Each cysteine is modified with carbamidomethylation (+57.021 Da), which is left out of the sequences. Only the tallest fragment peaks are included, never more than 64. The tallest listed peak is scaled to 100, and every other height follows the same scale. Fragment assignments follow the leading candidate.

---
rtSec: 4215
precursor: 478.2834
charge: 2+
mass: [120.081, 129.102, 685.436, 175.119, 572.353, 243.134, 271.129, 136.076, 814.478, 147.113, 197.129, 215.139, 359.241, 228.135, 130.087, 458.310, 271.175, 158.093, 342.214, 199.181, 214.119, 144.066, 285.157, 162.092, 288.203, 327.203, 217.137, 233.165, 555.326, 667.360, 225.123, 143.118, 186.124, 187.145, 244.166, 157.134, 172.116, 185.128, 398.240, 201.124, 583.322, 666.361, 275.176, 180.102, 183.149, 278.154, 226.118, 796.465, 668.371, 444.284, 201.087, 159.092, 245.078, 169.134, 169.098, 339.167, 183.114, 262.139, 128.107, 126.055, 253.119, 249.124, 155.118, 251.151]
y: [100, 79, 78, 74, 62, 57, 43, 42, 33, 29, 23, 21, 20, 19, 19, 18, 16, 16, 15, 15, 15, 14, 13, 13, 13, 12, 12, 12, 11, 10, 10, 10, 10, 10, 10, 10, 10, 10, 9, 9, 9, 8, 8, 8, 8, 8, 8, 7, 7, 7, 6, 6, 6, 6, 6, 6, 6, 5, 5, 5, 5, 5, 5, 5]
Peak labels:
157.134  internal AI-CO
158.093  y1-NH3
175.119  y1
185.128  internal AI
186.124  internal NV-CO
214.119  internal NV
228.135  internal IN
243.134  a2
253.119  b2-H2O
271.129  b2
271.175  y2-NH3
285.157  internal NVA
288.203  y2
327.203  internal INV
342.214  y3-NH3
359.241  y3
398.240  internal INVA
458.310  y4
555.326  y5-NH3
572.353  y5
685.436  y6
796.465  y7-H2O
814.478  y7
Match: (+42.01)-VEINVAIR
Probability: 0.85
Other possibilities: none in contention
PTMs: acetylation on the N-terminus
Calculated mass: 954.5498 Da
Intensity explained: 49%
Backbone bonds with an ion: 7 of 7
Protein match: Chemotaxis protein CheX (cheX, F7IW81)
Species: Treponema denticola
Residues the ladder does not order: none

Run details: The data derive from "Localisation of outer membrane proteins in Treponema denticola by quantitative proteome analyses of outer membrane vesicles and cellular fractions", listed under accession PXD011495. Source organism: Treponema denticola ATCC 35405. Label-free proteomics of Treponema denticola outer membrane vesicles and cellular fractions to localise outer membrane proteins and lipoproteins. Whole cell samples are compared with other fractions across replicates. Recorded for this sample: strain: ATCC 35405. Proteins were digested with trypsin. Instrument: Q Exactive (fragmentation by HCD).